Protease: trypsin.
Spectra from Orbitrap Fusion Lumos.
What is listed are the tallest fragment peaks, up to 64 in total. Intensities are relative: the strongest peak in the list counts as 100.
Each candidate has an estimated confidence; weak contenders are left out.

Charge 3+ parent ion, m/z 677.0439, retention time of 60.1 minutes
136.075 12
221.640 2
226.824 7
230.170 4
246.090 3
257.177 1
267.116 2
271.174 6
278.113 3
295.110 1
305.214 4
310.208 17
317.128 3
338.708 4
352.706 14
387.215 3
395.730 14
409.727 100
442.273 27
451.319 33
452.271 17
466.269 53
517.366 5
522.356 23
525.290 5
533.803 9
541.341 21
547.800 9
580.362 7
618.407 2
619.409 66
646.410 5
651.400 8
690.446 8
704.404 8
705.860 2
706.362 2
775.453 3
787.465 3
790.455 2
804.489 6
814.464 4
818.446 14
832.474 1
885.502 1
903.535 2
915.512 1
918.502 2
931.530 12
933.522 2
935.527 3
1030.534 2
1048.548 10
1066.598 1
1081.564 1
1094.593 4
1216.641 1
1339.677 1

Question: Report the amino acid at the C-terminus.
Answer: The residue is lysine (K).

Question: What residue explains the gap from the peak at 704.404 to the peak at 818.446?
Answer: Delta = 114.042; match: asparagine (N) (residue mass 114.043).

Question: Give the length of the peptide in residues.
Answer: The peptide has 12 residues.

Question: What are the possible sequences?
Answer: [+304.2071]-HVYNLYMNAPAK[+304.2071]
Assignment confidence: almost certain

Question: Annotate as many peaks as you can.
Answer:
b4^2 409.727
y3 619.409
b5^2 466.269
y1 451.319
b1 442.273
y2 522.356
b2 541.341
y3^2 310.208
b3^2 352.706
b4 818.446
b5 931.530
imm Y 136.075
b6^2 547.800
b3 704.404
y4 690.446
y5 804.489
b2^2 271.174
whole tag 305.214
b6 1094.593
internal YN 278.113
internal MN 246.090
y6 935.527
internal MNA 317.128
y5-NH3 787.465
a5 903.535
b1^2 221.640
y6-NH3 918.502
internal YM-CO 267.116
b9^2 iso1 706.362
a4 790.455
b9^2 705.860
a6 1066.598
b8 1339.677
internal YM 295.110
y7-NH3 1081.564

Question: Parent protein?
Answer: Putative glycosyltransferase (Bd1868, Q6MLY5), residues 109 to 120.